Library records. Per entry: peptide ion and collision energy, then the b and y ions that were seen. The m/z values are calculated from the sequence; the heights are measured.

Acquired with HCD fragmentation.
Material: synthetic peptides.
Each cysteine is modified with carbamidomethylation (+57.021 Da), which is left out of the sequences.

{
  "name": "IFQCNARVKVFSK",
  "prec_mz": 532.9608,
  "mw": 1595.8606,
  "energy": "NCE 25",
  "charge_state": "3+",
  "peaks": [[147.113, 1, "y1"], [261.160, 15, "b2"], [381.213, 1, "y3"], [389.218, 2, "b3"], [524.817, 2, "y9^2"], [604.832, 18, "y10^2"], [668.861, 100, "y11^2"], [725.885, 1, "b12^2"], [742.396, 63, "y12^2"]]
}

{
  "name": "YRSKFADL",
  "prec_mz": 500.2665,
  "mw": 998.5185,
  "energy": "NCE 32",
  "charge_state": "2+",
  "peaks": [[132.102, 29, "y1"], [247.129, 49, "y2"], [318.166, 5, "y3"], [320.172, 10, "b2"], [341.687, 17, "b5^2"], [377.206, 46, "b6^2"], [407.204, 5, "b3"], [434.719, 100, "b7^2"], [535.299, 41, "b4"], [680.361, 5, "y6"], [682.367, 29, "b5"], [753.404, 44, "b6"], [868.431, 24, "b7"]]
}

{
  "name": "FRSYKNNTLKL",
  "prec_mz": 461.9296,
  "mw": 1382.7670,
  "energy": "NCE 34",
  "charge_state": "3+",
  "peaks": [[132.102, 80, "y1"], [187.144, 10, "y3^2"], [260.197, 70, "y2"], [304.177, 25, "b2"], [341.687, 6, "b5^2"], [373.281, 15, "y3"], [391.209, 34, "b3"], [398.709, 30, "b6^2"], [415.758, 2, "y7^2"], [455.730, 17, "b7^2"], [474.329, 13, "y4"], [506.254, 19, "b8^2"], [554.272, 100, "b4"], [562.796, 17, "b9^2"], [588.372, 15, "y5"], [626.844, 16, "b10^2"], [682.367, 55, "b5"], [702.414, 11, "y6"], [796.410, 14, "b6"], [910.453, 10, "b7"], [1011.501, 6, "b8"], [1124.585, 9, "b9"]]
}

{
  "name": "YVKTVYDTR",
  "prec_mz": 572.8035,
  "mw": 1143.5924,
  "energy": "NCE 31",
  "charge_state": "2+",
  "peaks": [[175.119, 8, "y1"], [263.139, 12, "b2"], [276.167, 41, "y2"], [391.194, 4, "y3"], [391.234, 2, "b3"], [441.738, 39, "y7^2"], [491.272, 7, "y8^2"], [492.282, 7, "b4"], [554.257, 25, "y4"], [653.325, 38, "y5"], [754.373, 100, "y6"], [882.468, 66, "y7"], [981.536, 4, "y8"]]
}

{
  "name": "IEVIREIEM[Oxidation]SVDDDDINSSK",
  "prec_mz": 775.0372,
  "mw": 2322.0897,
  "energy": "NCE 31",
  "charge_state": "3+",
  "peaks": [[147.113, 14, "y1"], [234.145, 8, "y2"], [243.134, 61, "b2"], [321.177, 16, "y3"], [342.202, 13, "b3"], [435.220, 22, "y4"], [491.782, 9, "b8^2"], [548.304, 13, "y5"], [565.300, 14, "b9^2"], [608.816, 4, "b10^2"], [611.388, 3, "b5"], [663.331, 15, "y6"], [740.430, 11, "b6"], [778.358, 14, "y7"], [853.514, 27, "b7"], [893.385, 23, "y8"], [982.557, 33, "b8"], [1008.412, 100, "y9"], [1040.989, 22, "y18^2"], [1105.510, 7, "y19^2"], [1107.480, 11, "y10"], [1129.592, 4, "b9"], [1194.512, 12, "y11"], [1216.624, 9, "b10"]]
}

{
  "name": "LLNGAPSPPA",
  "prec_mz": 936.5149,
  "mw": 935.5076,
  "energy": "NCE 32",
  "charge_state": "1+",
  "peaks": [[187.108, 9, "y2"], [227.175, 1, "b2"], [284.160, 100, "y3"], [341.218, 1, "b3"], [371.193, 5, "y4"], [398.240, 2, "b4"], [468.245, 17, "y5"], [469.277, 3, "b5"], [539.282, 2, "y6"], [566.330, 1, "b6"], [653.362, 2, "b7"]]
}

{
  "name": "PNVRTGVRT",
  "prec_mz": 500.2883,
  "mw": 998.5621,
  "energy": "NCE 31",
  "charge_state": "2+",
  "peaks": [[120.066, 23, "y1"], [212.103, 71, "b2"], [276.167, 6, "y2"], [311.171, 17, "b3"], [375.235, 6, "y3"], [394.741, 21, "y7^2"], [432.257, 59, "y4"], [440.759, 100, "b8^2"], [451.762, 8, "y8^2"], [467.272, 20, "b4"], [533.304, 56, "y5"], [625.342, 12, "b6"], [724.410, 50, "b7"]]
}

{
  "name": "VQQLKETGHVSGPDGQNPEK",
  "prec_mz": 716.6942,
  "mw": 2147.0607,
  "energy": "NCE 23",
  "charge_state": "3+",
  "peaks": [[511.275, 50, "b9^2"], [560.809, 100, "b10^2"], [604.325, 50, "b11^2"], [632.836, 25, "b12^2"], [1028.464, 50, "y10"]]
}

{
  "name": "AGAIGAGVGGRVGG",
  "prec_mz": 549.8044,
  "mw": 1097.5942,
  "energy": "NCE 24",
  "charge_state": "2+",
  "peaks": [[129.066, 2, "b2"], [200.103, 23, "b3"], [232.129, 3, "y3"], [313.187, 25, "b4"], [370.208, 12, "b5"], [388.230, 2, "y4"], [393.714, 1, "y10^2"], [434.243, 7, "b11^2"], [441.246, 21, "b6"], [445.252, 11, "y5"], [450.257, 21, "y11^2"], [483.778, 8, "b12^2"], [485.775, 5, "y12^2"], [498.267, 8, "b7"], [502.273, 62, "y6"], [512.288, 5, "b13^2"], [514.286, 2, "y13^2"], [597.336, 17, "b8"], [601.342, 14, "y7"], [654.357, 5, "b9"], [658.363, 62, "y8"], [711.378, 2, "b10"], [729.400, 23, "y9"], [786.422, 100, "y10"], [867.480, 4, "b11"], [899.506, 6, "y11"]]
}

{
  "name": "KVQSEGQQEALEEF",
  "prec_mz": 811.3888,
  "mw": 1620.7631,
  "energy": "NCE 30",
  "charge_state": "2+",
  "peaks": [[166.086, 91, "y1"], [228.171, 4, "b2"], [295.129, 24, "y2"], [356.229, 34, "b3"], [379.196, 3, "b7^2"], [424.171, 12, "y3"], [507.746, 72, "b9^2"], [537.255, 7, "y4"], [543.265, 57, "b10^2"], [572.304, 24, "b5"], [599.807, 15, "b11^2"], [608.293, 4, "y5"], [629.325, 7, "b6"], [664.328, 9, "b12^2"], [728.849, 4, "b13^2"], [737.335, 3, "y6"], [757.384, 33, "b7"], [885.442, 30, "b8"], [1014.485, 42, "b9"], [1050.474, 1, "y9"], [1085.522, 100, "b10"], [1198.606, 52, "b11"], [1327.649, 30, "b12"], [1456.691, 3, "b13"]]
}

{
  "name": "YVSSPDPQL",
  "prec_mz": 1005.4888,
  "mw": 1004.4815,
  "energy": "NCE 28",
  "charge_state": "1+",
  "peaks": [[260.160, 3, "y2"], [263.139, 7, "b2"], [350.171, 2, "b3"], [357.213, 100, "y3"], [437.203, 5, "b4"], [472.240, 6, "y4"], [569.293, 67, "y5"], [649.283, 13, "b6"], [656.325, 17, "y6"], [743.357, 7, "y7"], [874.394, 5, "b8"]]
}